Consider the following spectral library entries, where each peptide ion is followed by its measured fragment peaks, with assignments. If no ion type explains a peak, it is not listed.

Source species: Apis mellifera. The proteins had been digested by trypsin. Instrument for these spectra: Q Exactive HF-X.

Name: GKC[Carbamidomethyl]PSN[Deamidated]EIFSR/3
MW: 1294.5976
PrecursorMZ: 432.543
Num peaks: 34
102.054 8 E immonium
120.081 14 F immonium
133.043 5 C(cam) immonium
175.119 19 y1
186.124 9 b2
205.113 3 y3++
207.113 3 int. FS-CO
217.082 3 int. N[Deamidated]E-CO
235.108 3 int. FS
245.077 2 int. N[Deamidated]E
245.125 8 y2-NH3
258.091 2 int. C[Carbamidomethyl]P
261.656 3 y4++
262.151 24 y2
327.113 3 int. C[Carbamidomethyl]PS-H2O
328.144 3 b3-H2O
345.123 4 int. C[Carbamidomethyl]PS
346.154 13 b3
391.208 4 y3-H2O
392.192 7 y3-NH3
409.220 100 y3
429.163 2 int. PSN[Deamidated]E
460.150 3 int. C[Carbamidomethyl]PSN[Deamidated]
512.230 2 b5-H2O
522.304 54 y4
530.241 2 b5
627.255 3 b6-H2O
633.335 8 y5-H2O
645.269 4 b6
651.348 11 y5
756.300 6 b7-H2O
766.375 7 y6
774.313 11 b7
853.403 5 y7
Certainty: good

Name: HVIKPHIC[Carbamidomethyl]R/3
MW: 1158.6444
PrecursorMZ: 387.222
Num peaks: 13
110.071 60 H immonium
175.119 7 y1
209.139 36 a2
237.134 20 b2
318.122 4 y2-NH3
332.206 5 b3-H2O
335.149 6 y2
448.233 22 y3
511.799 4 y8++
585.291 34 y4
682.344 100 y5
810.442 19 y6
1159.645 56 precursor
Certainty: firm

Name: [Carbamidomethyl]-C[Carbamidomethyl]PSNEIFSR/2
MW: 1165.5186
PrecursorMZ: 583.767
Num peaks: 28
157.097 1 int. PS-CO
175.119 5 y1
185.092 2 int. PS
190.065 17 a1
245.125 2 y2-NH3
262.151 6 y2
287.117 3 a2
315.112 2 b2
331.125 1 int. SNE
392.192 1 y3-NH3
409.220 14 y3
428.178 2 int. PSNE
466.236 1 y8-H2O++
466.729 2 y8-NH3++
522.303 15 y4
541.261 1 int. PSNEI
633.335 3 y5-H2O
645.231 3 b5
651.347 11 y5
748.363 3 y6-NH3
765.389 20 y6
834.410 4 y7-H2O
835.396 5 y7-NH3
852.422 45 y7
931.465 4 y8-H2O
932.450 6 y8-NH3
949.473 100 y8
1166.527 5 precursor
Certainty: good

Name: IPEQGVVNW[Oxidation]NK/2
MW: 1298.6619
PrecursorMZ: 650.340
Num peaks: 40
101.071 2 Q immonium
129.103 15 y1-H2O
130.086 4 y1-NH3
147.113 7 y1
183.150 8 a2
199.108 16 int. PE-CO
211.144 9 b2
227.103 26 int. PE
244.130 4 y2-NH3
261.156 10 y2
285.156 2 int. QGV
317.125 5 int. NW[Oxidation]
340.187 4 b3
355.161 17 int. PEQ
412.184 4 int. PEQG
414.200 1 int. EQGV
445.220 2 y3-H2O
468.246 3 b4
511.252 11 int. PEQGV
525.266 2 b5
560.247 5 y4-NH3
577.274 21 y4
584.790 4 y10-H2O++
596.343 4 a6
610.322 8 int. PEQGVV
624.335 4 b6
659.313 3 y5-NH3
676.342 22 y5
723.405 4 b7
775.411 7 y6
815.403 3 y7-NH3
832.432 36 y7
837.448 7 b8
943.466 19 y8-NH3
960.492 24 y8
1071.518 9 y9-H2O
1089.533 29 y9
1169.565 20 y10-NH3
1186.589 100 y10
1299.669 20 precursor
Certainty: good